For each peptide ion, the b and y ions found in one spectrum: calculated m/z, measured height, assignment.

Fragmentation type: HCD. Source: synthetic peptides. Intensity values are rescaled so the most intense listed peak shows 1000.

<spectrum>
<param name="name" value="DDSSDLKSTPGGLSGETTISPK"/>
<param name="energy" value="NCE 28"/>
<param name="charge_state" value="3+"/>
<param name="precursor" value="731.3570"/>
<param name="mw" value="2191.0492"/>
<mzs>147.113 231.061 244.166 318.093 331.198 444.282 460.240 520.152 545.329 580.757 622.330 633.236 637.299 646.377 680.815 709.326 775.420 780.417 832.441 836.959 848.363 894.473 919.473 937.989 949.411 981.505 1032.557 1089.579 1146.600 1160.507 1243.653 1273.591</mzs>
<intensities>50 274 194 79 350 47 83 70 102 100 386 73 72 270 58 39 154 36 655 91 52 51 1000 113 265 220 38 63 54 305 85 72</intensities>
<ann>"y1" "b2" "y2" "b3" "y3" "y4" "y9(2+)" "b5" "y5" "b12(2+)" "y13(2+)" "b6" "b13(2+)" "y6" "b14(2+)" "b15(2+)" "y7" "y16(2+)" "y8" "y17(2+)" "b8" "y18(2+)" "y9" "y19(2+)" "b9" "y20(2+)" "y10" "y11" "y12" "b12" "y13" "b13"</ann>
</spectrum>

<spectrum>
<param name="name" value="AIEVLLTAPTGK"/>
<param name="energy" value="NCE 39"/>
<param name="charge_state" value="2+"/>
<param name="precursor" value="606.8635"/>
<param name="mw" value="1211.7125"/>
<mzs>147.113 185.128 204.134 305.182 314.171 402.235 413.239 473.272 526.324 574.320 687.404 800.488 899.556 1028.599</mzs>
<intensities>28 458 168 111 415 1000 127 270 21 253 220 153 60 44</intensities>
<ann>"y1" "b2" "y2" "y3" "b3" "y4" "b4" "y5" "b5" "y6" "y7" "y8" "y9" "y10"</ann>
</spectrum>

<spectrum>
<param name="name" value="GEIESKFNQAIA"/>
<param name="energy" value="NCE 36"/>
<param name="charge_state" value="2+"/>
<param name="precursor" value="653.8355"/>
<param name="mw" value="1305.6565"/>
<mzs>187.071 203.139 274.176 300.155 429.198 453.222 516.230 517.251 552.770 644.325 791.393 878.473 905.436 1007.516 1033.495 1104.532</mzs>
<intensities>1000 468 9 405 165 61 130 156 31 73 210 57 293 36 168 203</intensities>
<ann>"b2" "y2" "y3" "b3" "b4" "b8(2+)" "b5" "b9(2+)" "b10(2+)" "b6" "b7" "y8" "b8" "y9" "b9" "b10"</ann>
</spectrum>

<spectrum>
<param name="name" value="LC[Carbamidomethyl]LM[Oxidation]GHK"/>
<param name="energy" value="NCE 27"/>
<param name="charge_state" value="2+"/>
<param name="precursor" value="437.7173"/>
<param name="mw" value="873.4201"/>
<mzs>147.113 274.122 381.175 488.229 601.313 761.343</mzs>
<intensities>759 476 733 169 1000 601</intensities>
<ann>"y1" "b2" "y6(2+)" "y4" "y5" "y6"</ann>
</spectrum>

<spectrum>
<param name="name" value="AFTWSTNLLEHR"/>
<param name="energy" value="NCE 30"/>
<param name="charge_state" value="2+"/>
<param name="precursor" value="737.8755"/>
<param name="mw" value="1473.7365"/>
<mzs>175.119 219.113 312.178 320.160 441.220 441.743 485.259 554.305 578.299 628.823 667.389 702.357 781.432 882.479 969.511 1155.591 1256.638</mzs>
<intensities>173 323 285 244 176 28 101 234 152 223 145 42 238 414 1000 354 236</intensities>
<ann>"y1" "b2" "y2" "b3" "y3" "y7(2+)" "y8(2+)" "y4" "y9(2+)" "y10(2+)" "y5" "y11(2+)" "y6" "y7" "y8" "y9" "y10"</ann>
</spectrum>

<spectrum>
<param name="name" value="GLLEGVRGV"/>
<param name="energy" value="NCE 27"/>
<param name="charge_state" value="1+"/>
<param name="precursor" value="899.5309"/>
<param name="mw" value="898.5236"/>
<mzs>284.197 331.209 413.239 487.299 569.329 616.341 725.430 782.452</mzs>
<intensities>66 66 80 1000 139 39 595 113</intensities>
<ann>"b3" "y3" "b4" "y5" "b6" "y6" "b7" "b8"</ann>
</spectrum>

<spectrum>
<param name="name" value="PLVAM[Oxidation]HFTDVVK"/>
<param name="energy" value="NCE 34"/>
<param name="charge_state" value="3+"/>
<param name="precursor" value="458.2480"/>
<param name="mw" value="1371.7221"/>
<mzs>147.113 173.128 211.144 246.181 310.213 333.176 345.250 381.250 406.710 423.229 457.234 460.277 496.747 514.747 528.285 532.266 561.324 581.800 638.342 665.344 708.393 845.452 992.487 1028.487 1063.524</mzs>
<intensities>1000 71 791 372 133 99 186 85 46 318 51 96 161 618 71 297 293 308 224 104 372 233 39 92 89</intensities>
<ann>"y1" "y3(2+)" "b2" "y2" "b3" "b6(2+)" "y3" "b4" "b7(2+)" "y7(2+)" "b8(2+)" "y4" "y8(2+)" "b9(2+)" "b5" "y9(2+)" "y5" "y10(2+)" "y11(2+)" "b6" "y6" "y7" "y8" "b9" "y9"</ann>
</spectrum>

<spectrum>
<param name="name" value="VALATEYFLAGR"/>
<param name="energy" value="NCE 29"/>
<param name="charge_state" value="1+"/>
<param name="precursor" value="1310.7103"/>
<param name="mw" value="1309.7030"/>
<mzs>175.119 232.140 303.178 355.234 416.262 456.282 563.330 585.324 726.393 748.388 855.436 895.456 956.484 1008.540 1027.521 1079.577 1140.605</mzs>
<intensities>373 103 113 59 120 45 91 143 1000 265 76 376 53 251 124 149 95</intensities>
<ann>"y1" "y2" "y3" "b4" "y4" "b5" "y5" "b6" "y6" "b7" "y7" "b8" "y8" "b9" "y9" "b10" "y10"</ann>
</spectrum>

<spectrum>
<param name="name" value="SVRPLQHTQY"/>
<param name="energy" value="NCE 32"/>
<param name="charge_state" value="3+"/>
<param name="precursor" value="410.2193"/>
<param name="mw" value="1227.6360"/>
<mzs>172.108 182.081 187.108 220.634 277.176 310.140 341.206 343.209 409.735 411.187 440.262 460.259 521.775 524.288 548.246 553.346 571.309 681.404 818.463 919.511</mzs>
<intensities>113 521 168 25 12 16 60 455 376 10 69 441 64 146 24 223 10 1000 92 20</intensities>
<ann>"b3(2+)" "y1" "b2" "b4(2+)" "b5(2+)" "y2" "b6(2+)" "b3" "b7(2+)" "y3" "b4" "b8(2+)" "y8(2+)" "b9(2+)" "y4" "b5" "y9(2+)" "b6" "b7" "b8"</ann>
</spectrum>

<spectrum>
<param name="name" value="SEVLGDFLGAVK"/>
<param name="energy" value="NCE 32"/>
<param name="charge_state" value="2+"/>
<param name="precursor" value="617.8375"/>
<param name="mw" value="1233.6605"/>
<mzs>147.113 217.082 246.181 316.150 374.240 487.324 634.392 749.419 806.441 919.525 1018.593</mzs>
<intensities>141 1000 51 521 111 58 138 100 798 578 181</intensities>
<ann>"y1" "b2" "y2" "b3" "y4" "y5" "y6" "y7" "y8" "y9" "y10"</ann>
</spectrum>

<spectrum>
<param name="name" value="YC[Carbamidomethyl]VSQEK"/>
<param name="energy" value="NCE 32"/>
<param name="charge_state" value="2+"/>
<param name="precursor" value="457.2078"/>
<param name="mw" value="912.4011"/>
<mzs>147.113 276.155 324.101 375.676 404.214 491.246 590.314 750.345</mzs>
<intensities>317 316 404 54 133 858 1000 809</intensities>
<ann>"y1" "y2" "b2" "y6(2+)" "y3" "y4" "y5" "y6"</ann>
</spectrum>

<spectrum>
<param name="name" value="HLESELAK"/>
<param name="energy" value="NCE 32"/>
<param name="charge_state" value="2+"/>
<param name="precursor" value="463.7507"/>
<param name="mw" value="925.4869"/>
<mzs>147.113 218.150 251.150 298.637 331.234 380.193 390.698 460.277 467.225 547.309 596.267 676.351 709.352 780.389 789.435</mzs>
<intensities>936 715 883 18 298 159 16 54 140 271 1000 704 827 394 959</intensities>
<ann>"y1" "y2" "b2" "b5(2+)" "y3" "b3" "b7(2+)" "y4" "b4" "y5" "b5" "y6" "b6" "b7" "y7"</ann>
</spectrum>